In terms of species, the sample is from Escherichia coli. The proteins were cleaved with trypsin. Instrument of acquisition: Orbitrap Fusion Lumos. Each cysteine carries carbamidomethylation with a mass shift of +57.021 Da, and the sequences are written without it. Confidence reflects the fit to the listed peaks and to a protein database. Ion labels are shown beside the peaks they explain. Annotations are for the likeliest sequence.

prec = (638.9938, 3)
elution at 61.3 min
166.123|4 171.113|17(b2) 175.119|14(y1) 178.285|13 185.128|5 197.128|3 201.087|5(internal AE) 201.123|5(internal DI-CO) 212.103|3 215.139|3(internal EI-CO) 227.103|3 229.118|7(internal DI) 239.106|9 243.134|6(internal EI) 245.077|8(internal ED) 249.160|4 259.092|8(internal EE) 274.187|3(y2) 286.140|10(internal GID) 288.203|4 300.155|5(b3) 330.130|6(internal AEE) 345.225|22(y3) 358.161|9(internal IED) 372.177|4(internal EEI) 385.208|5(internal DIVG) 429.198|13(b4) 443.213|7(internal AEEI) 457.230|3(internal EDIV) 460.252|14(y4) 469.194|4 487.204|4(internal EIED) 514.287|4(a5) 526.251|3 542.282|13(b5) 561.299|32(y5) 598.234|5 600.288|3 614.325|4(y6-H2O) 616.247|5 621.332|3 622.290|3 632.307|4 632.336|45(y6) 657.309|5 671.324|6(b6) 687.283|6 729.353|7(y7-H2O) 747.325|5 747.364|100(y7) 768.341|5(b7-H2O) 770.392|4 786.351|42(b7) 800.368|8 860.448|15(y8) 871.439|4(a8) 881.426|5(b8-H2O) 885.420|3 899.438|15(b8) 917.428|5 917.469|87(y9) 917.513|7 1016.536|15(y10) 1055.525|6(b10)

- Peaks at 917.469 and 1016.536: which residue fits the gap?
  The gap is 99.067, which matches valine (V), residue mass 99.068.

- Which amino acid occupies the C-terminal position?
  Arginine [R].

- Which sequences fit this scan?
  {"VAEEIEDIVGIDATDAVR": 0.99}